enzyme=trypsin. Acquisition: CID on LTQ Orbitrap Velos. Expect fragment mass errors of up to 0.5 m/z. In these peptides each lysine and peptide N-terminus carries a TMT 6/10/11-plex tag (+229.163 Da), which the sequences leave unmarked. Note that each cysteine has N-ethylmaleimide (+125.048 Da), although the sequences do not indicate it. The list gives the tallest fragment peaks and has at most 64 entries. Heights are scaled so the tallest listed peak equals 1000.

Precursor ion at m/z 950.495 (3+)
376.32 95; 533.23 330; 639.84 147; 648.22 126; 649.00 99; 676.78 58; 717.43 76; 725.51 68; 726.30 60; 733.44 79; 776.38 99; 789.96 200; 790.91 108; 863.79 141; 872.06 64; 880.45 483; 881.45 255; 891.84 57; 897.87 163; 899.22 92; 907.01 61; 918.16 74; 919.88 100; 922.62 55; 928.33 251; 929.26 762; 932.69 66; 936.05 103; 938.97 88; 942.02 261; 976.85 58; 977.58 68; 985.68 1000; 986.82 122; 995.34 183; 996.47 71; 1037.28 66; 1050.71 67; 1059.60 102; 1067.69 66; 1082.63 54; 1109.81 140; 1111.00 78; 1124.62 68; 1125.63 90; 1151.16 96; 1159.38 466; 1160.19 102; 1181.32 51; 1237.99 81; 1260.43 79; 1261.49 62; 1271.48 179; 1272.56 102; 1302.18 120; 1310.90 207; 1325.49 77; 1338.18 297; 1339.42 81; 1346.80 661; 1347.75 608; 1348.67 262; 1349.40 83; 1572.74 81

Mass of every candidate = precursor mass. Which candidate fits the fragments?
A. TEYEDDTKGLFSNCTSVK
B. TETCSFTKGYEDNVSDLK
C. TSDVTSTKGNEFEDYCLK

(C)

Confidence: very high
Assignments: 376.32 y1, 533.23 b3, 639.84 b8(2+), 717.43 y3, 725.51 b10(2+), 733.44 b5, 789.96 b11(2+), 863.79 b12(2+), 880.45 y4, 881.45 y4 isotope, 928.33 b13(2+), 985.68 b14(2+), 995.34 y5, 996.47 y5 isotope, 1109.81 y14(2+), 1124.62 y6, 1159.38 y15(2+), 1181.32 b16(2+), 1237.99 b17(2+), 1271.48 y7, 1272.56 y7 isotope